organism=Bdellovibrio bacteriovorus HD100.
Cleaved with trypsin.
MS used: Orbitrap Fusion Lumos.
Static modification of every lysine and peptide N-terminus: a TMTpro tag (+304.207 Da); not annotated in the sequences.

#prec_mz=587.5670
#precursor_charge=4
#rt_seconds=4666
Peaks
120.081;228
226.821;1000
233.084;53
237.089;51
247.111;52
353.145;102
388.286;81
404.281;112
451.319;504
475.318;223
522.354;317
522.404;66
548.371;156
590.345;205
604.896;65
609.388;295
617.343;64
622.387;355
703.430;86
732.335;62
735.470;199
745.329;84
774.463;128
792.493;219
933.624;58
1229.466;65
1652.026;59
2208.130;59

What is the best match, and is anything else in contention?
VAFLGPTNEDDAGFSAK (99%)

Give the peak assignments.
- imm(F), 120.081
- b1, 404.281
- y1, 451.319
- b2, 475.318
- y2, 522.354
- y3, 609.388
- b3, 622.387
- b4, 735.470
- b5, 792.493

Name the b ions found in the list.
b1, b2, b3, b4 and b5.

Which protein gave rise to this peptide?
Pilus assembly protein (Bd0115, Q6MRG9), residues 146 to 162.

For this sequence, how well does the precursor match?
Error in ppm: +1.5 (calculated m/z 587.5661).

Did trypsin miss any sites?
None present.